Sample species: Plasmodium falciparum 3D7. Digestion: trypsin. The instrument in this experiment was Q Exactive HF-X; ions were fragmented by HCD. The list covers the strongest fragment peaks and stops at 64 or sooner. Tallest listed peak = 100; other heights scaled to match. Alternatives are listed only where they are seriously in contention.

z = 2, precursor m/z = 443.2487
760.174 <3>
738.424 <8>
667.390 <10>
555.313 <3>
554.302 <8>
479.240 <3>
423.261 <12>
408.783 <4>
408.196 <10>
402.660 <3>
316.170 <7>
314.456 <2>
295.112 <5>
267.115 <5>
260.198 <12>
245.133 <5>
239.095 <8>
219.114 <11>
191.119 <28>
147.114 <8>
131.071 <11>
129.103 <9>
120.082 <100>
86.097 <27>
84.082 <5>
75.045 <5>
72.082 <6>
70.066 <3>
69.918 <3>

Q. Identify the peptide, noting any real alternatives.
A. FAIMYLK
Certainty: firm
Other contenders: none close

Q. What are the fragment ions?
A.
ion	m/z
y1	147.11
y2	260.20
y3	423.26
y4	554.30
y5	667.39
y6	738.42
b2	219.11
y1-H2O	129.10
a2	191.12
int. IM	245.13
int. MY-CO	267.12
int. MY	295.11
int. AIM	316.17
int. IMY	408.20
imm. K-NH3	84.08
imm. L/I	86.10
imm. F	120.08

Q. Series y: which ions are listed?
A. y1, y2, y3, y4, y5 and y6.

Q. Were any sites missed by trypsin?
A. None present.

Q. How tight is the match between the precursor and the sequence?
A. Computed m/z 443.2488, giving -0.2 ppm error.

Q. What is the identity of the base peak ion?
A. It is imm. F at m/z 120.082: the immonium ion of phenylalanine.